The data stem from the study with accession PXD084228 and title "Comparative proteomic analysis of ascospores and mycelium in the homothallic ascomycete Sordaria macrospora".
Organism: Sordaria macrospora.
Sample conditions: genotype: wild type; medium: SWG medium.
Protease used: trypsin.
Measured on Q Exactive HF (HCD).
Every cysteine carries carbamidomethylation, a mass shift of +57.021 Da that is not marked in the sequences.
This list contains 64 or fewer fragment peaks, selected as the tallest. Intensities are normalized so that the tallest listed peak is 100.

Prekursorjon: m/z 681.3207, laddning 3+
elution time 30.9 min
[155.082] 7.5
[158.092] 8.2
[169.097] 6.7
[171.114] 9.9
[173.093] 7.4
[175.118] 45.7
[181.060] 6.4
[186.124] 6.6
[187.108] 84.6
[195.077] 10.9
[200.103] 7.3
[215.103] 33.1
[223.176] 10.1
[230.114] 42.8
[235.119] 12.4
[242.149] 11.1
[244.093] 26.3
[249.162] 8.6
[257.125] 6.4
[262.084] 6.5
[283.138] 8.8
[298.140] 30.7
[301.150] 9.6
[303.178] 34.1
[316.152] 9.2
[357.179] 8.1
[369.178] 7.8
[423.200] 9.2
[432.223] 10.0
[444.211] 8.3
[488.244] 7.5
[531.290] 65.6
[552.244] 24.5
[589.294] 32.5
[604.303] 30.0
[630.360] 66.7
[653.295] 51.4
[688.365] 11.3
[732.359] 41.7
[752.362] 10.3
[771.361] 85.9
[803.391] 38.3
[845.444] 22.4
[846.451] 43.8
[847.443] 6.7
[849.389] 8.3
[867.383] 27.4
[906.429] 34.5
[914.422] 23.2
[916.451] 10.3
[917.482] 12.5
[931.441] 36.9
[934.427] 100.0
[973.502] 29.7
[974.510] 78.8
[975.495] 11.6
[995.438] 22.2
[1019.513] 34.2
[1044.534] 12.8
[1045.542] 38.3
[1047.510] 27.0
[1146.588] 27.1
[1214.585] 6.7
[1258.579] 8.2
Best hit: LREEGGEYIQDVTEM[Oxidation]TR
Estimated confidence: very strong
Runners-up: -
Mods: oxidation on M15
Molecular formula: C84H136N24O33S
Error: -1.0 ppm
Explained intensity: 45%
Bonds covered: 9 of 16
Protein match: RNB domain-containing protein (SMACR_07544, A0A8S8ZWR5)
Location: 1315-1331
Taxon: Sordaria macrospora
Observed mass: 2040.940 Da
Residues whose order the peaks leave open: L1-E7, M15-T16
Fragment assignments:
934.43  b8
771.36  b7
653.30  y5
175.12  y1
803.39  y7-CH4SO
931.44  y8-CH4SO
906.43  a8
1019.51  a9
589.29  y5-CH4SO
298.14  int(DVT-H2O)
867.38  y7
1047.51  b9
244.09  int(EGG)
552.24  y4
995.44  y8
1044.53  y9-CH4SO
688.37  y6-CH4SO
752.36  y6
316.15  int(DVT)
423.20  y3
849.39  y7-H2O
444.21  int(QDVT)
158.09  y1-NH3
357.18  int(IQD)
488.24  y4-CH4SO